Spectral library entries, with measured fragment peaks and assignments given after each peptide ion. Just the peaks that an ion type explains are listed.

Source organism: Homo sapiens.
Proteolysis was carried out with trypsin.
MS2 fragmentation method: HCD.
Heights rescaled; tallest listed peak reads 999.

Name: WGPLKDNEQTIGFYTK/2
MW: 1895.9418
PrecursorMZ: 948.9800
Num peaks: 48
120.0810 144 imm F
129.1024 606 y1-H2O
130.0863 144 y1-NH3
136.0757 226 imm Y
147.1127 276 y1
155.0815 77 int(GP)
159.0916 147 imm W
183.1491 279 int(PL-CO)
211.1439 137 int(PL)
230.1495 153 y2-H2O
244.1083 207 b2
248.1603 715 y2
268.1655 118 int(GPL)
339.2389 271 int(PLK)
341.1608 392 b3
396.2609 109 int(GPLK)
411.2235 718 y3
426.2499 395 a4
454.2448 226 b4
469.2094 75 int(GFYT)
558.2921 224 y4
576.2772 108 b10-H2O++
582.3433 116 b5
615.3140 999 y5
670.3356 93 b12++
679.3554 100 b6-H2O
697.3646 133 b6
722.3574 228 y12++
728.3983 253 y6
811.4071 111 b7
818.9172 142 y14-NH3++
827.4270 799 y14++
829.4426 262 y7
847.4268 83 y15-NH3++
855.9386 507 y15++
939.9728 215 precursor-H2O++
957.5010 158 y8
1068.5142 114 b9
1086.5431 117 y9
1169.5613 111 b10
1200.5876 279 y10
1282.6437 192 b11
1298.6000 74 y11-NH3
1315.6166 731 y11
1339.6643 108 b12
1443.7111 325 y12
1486.7346 128 b13
1649.8013 72 b14
ID confidence: 0.99

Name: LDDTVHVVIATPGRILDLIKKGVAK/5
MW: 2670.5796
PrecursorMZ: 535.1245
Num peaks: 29
110.0717 389 imm H
129.1024 623 y1-H2O
130.0863 202 y1-NH3
147.1130 257 y1
201.1234 510 a2
218.1501 155 y2
229.1182 377 b2
314.0981 221 int(DDT-H2O)
332.1088 278 int(DDT)
336.2030 165 int(VHV)
374.2397 363 y4
428.8028 535 y8++
453.2093 205 int(DTVH)
502.3354 396 y5
503.3303 338 y14+++
598.3852 255 y17+++
630.4330 502 y6
652.3743 226 int(PGRILD)
710.1154 431 y20+++
710.4501 713 y20+++ 13C
745.9799 156 y14-NH3++
754.4888 999 y14++
805.0110 359 y15++
805.5074 405 y15++ 13C
840.5303 738 y16++
879.4495 237 b8
897.0740 341 y17++
908.5014 216 b17++
946.6061 330 y18++
ID confidence: 0.99

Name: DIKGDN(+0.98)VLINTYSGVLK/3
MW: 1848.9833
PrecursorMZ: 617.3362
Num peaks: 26
129.1024 565 y1-H2O
130.0860 107 y1-NH3
136.0757 999 imm Y
147.1127 209 y1
199.1804 217 int(LI-CO)
201.1235 181 a2
216.0982 101 int(NT)
227.1754 89 int(LI)
228.1341 68 int(IN)
242.1861 67 y2-H2O
260.1964 133 y2
416.2852 83 y4
432.2340 108 y8-H2O++
503.3195 200 y5
529.2621 126 b5
644.2872 141 b6
666.3827 245 y6
709.3472 71 b13-NH3++
743.3560 326 b7
767.4326 238 y7
856.4395 370 b8
863.4625 176 y8-H2O
864.4501 208 y8-NH3
881.4720 563 y8
977.5346 82 y9-NH3
994.5536 149 y9
ID confidence: 0.99

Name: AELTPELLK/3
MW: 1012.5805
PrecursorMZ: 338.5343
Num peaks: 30
129.1025 592 y1-H2O
130.0864 531 y1-NH3
147.1129 999 y1
173.0922 398 a2
187.1443 70 y3++
197.1286 122 int(LT-H2O)
199.1807 206 int(LL-CO)
201.0871 702 b2
209.0922 144 int(PE-H2O)
215.1392 88 int(LT)
225.1252 97 int(EL-H2O)
227.1029 56 int(PE)
227.1754 74 int(LL)
242.1862 188 y2-H2O
243.1342 147 int(EL)
243.1703 45 y2-NH3
260.1969 758 y2
291.1864 43 y5-H2O++
296.1605 36 b3-H2O
300.1916 92 y5++
314.1710 182 b3
340.1865 53 int(PEL)
341.7108 52 y6-H2O++
373.2811 707 y3
397.2063 65 b4-H2O
484.3133 894 y4-H2O
494.2609 403 b5-H2O
502.3237 389 y4
599.3772 65 y5
623.3040 220 b6-H2O
ID confidence: 0.99